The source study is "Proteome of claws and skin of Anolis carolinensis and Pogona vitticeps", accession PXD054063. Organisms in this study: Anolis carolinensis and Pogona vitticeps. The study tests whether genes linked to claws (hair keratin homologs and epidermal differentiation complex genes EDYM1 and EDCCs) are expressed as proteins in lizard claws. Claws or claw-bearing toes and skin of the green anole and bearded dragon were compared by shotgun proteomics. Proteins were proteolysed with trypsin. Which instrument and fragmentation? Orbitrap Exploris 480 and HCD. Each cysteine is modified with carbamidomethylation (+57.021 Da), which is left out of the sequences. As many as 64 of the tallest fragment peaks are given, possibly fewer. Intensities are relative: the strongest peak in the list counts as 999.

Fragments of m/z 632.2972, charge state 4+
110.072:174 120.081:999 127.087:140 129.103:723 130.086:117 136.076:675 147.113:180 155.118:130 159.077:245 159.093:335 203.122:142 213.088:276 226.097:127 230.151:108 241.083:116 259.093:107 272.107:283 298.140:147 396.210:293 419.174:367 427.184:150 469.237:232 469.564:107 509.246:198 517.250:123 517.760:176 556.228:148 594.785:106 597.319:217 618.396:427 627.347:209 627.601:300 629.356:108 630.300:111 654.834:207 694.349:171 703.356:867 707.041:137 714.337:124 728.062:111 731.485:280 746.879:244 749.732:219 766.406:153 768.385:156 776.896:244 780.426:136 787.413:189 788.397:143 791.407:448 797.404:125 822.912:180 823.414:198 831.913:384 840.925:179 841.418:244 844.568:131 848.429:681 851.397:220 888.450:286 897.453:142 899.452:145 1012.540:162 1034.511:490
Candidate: [Delta:H(2)C(2)]-MNFPAEEEFPDLTKHNNHMAK
Posterior probability: 85%
Alternatives: something unlisted (prob. 15%)
PTMs: an acetaldehyde adduct on the N-terminus
Calculated mass: 2525.1468 Da
Mass error: +5.1 ppm
Backbone bonds with an ion: 10 of 20
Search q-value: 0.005
Protein: Creatine kinase M-type (CKM, A0A6J0T6F6)
Protein positions: 12-32
Precursor neutral mass: 2525.160 Da
Peak labels: 110.072 [imm(H)], 120.081 [imm(F)], 129.103 [y1-H2O], 130.086 [y1-NH3], 147.113 [y1], 272.107 [b2], 298.140 [int. PAE], 419.174 [b3], 427.184 [int. PAEE], 469.237 [y12³⁺], 556.228 [int. PAEEE], 597.319 [y10²⁺], 654.834 [y11²⁺], 694.349 [y12-H2O²⁺], 703.356 [y12²⁺], 714.337 [y6], 768.385 [y13-NH3²⁺], 776.896 [y13²⁺], 841.418 [y14²⁺], 851.397 [y7]